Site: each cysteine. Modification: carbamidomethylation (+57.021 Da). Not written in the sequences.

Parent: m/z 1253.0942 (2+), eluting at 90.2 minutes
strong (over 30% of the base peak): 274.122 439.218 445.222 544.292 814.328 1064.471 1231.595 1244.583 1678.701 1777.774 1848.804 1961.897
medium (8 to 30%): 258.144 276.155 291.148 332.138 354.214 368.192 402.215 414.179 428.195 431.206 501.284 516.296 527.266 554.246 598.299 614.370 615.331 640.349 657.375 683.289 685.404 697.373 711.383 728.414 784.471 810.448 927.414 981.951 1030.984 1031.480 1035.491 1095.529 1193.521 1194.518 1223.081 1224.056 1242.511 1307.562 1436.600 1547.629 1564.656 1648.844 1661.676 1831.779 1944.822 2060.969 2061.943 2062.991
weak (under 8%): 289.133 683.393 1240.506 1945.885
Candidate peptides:
1. (+43.01)-ICKVLAVNQENEHLMEDYEK, probability 50%
2. ICK(+43.01)VLAVNQENEHLMEDYEK, probability 50%
The site of the modification is ambiguous.
Protein match: Alpha-actinin-4 (ACTN4, O43707)
Taxon: Homo sapiens
Matched peaks (first sequence):
y13 1678.70
b3 445.22
y15 1848.80
b4 544.29
y14 1777.77
y16 1961.90
y6 814.33
y3 439.22
y8 1064.47
p-NH3^2+ 1244.58
y4 554.25
y7 927.41
y5 683.29
y11 1436.60
b4-NH3 527.27
b6-NH3 711.38
internal CKVL 501.28
y10 1307.56
y12 1564.66
y13-NH3 1661.68
b3-NH3 428.20
y15-NH3 1831.78
b6 728.41
y17 2060.97
b5-NH3 640.35
y17^2+ iso1 1031.48
y12-NH3 1547.63
b7-NH3 810.45
b5 657.38
y9 iso1 1194.52
y9 1193.52
y17^2+ 1030.98
y2 276.16
y2-H2O 258.14
a4 516.30
a2 289.13

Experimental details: Taxon: Homo sapiens. The sample: strain: LoVo. For digestion, trypsin was used. The technique used to fragment the peptides was HCD.